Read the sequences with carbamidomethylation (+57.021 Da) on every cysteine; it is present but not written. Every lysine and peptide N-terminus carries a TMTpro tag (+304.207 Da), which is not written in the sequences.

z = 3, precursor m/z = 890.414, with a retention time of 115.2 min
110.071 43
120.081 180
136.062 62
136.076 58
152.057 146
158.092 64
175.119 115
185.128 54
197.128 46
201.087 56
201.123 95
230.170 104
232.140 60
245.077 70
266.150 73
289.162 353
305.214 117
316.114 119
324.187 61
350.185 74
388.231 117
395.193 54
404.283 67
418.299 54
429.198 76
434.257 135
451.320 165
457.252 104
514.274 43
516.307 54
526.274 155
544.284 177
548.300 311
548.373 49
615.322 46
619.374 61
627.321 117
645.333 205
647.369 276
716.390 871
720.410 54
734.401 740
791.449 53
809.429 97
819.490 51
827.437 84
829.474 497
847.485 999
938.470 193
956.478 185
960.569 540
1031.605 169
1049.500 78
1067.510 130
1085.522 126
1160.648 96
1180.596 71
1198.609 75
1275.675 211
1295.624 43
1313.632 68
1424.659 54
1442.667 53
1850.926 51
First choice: ENVSLLAEDLEES[Phospho]LTSS[Phospho]VGGR - favoured, 80% or ENVSLLAEDLEES[Phospho]LTS[Phospho]SVGGR - outside chance, 15%
Localization is not certain.
From protein: Nuclear pore complex protein Nup133 (Nup133, Q8R0G9)
Precursor neutral mass: 2668.220 Da
Fragment annotation (best match):
158.092  y1-NH3
175.119  y1
185.128  internal-LA
201.087  internal-AE
201.123  internal-SL
232.140  y2
245.077  internal-ED
289.162  y3
305.214  intact tag
316.114  internal-AED
388.231  y4
429.198  internal-LAED
434.257  b1
457.252  y5-H3PO4
544.284  y6-H3PO4
548.300  b2
619.374  a3
645.333  y7-H3PO4
647.369  b3
716.390  b4-H2O
734.401  b4
819.490  a5
829.474  b5-H2O
847.485  b5
960.569  b6
1031.605  b7
1160.648  b8
1275.675  b9

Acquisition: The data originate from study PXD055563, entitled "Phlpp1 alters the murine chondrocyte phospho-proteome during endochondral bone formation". Species: Mus musculus. Recorded for this sample: material: chondrocytes; extract: phosphopeptide enriched (Fe-NTA); fraction: 07. The proteins underwent trypsin digestion. Data were collected on Orbitrap Fusion Lumos.